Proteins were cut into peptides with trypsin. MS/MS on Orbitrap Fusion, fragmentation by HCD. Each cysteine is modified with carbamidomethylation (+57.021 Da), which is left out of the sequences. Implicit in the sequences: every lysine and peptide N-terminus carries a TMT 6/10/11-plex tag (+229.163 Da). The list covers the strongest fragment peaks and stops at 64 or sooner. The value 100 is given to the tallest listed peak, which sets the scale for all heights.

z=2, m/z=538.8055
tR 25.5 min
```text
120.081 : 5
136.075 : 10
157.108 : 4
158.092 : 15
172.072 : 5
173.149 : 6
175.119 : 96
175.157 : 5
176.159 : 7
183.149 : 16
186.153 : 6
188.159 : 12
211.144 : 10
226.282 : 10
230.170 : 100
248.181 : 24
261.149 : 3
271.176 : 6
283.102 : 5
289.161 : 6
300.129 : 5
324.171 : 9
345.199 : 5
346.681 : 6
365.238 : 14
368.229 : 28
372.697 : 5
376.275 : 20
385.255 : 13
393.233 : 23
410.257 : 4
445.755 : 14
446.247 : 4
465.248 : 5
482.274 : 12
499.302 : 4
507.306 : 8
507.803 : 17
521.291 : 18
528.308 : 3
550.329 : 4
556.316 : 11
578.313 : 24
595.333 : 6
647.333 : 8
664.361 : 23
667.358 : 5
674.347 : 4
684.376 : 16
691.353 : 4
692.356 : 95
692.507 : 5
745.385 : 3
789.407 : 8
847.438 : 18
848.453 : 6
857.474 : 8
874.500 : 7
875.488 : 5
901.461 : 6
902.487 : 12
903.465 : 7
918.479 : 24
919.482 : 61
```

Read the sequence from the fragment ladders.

Precursor m/z 538.8055, charge 2+, neutral mass 1075.596 Da.

Starting from water plus a proton (19.018), the y series reads from the C-terminus:
y1 175.119: +156.101 = R
y3 385.255: +210.136 = a gap consistent with L/I + P
y4 499.302: +114.047 = N
y5 556.316: +57.014 = G
y6 684.376: +128.060 = Q
The whole peptide (MH+) lies 392.23 above the last y ion, matching Y with the terminal +229.16

b series, N-terminal residue first, counted from a proton (1.007):
b1 393.233: +392.226 = Y with the terminal +229.16
b2 521.291: +128.058 = Q
b3 578.313: +57.022 = G
b4 692.356: +114.043 = N
b5 789.407: +97.051 = P
b6 902.487: +113.080 = L/I
How far from the last b ion to MH+ minus water? 156.11 = R

The matched peptide reads YQGNPLR and has a calculated mass of 1075.598 Da. These steps cannot tell L from I.

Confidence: 99%
Explained peaks:
ion	m/z
Y immonium	136.075
y1-H2O	157.108
y1-NH3	158.092
GN internal	172.072
y1	175.119
PL-CO internal	183.149
PL internal	211.144
intact tag	230.170
y2-NH3	271.176
QGN internal	300.129
a1	365.238
y3-NH3	368.229
y3	385.255
b1	393.233
y4-NH3	482.274
y4	499.302
b2	521.291
y5	556.316
b3	578.313
a4	664.361
b4-H2O	674.347
y6	684.376
b4	692.356
b5	789.407
a6	874.500
b6	902.487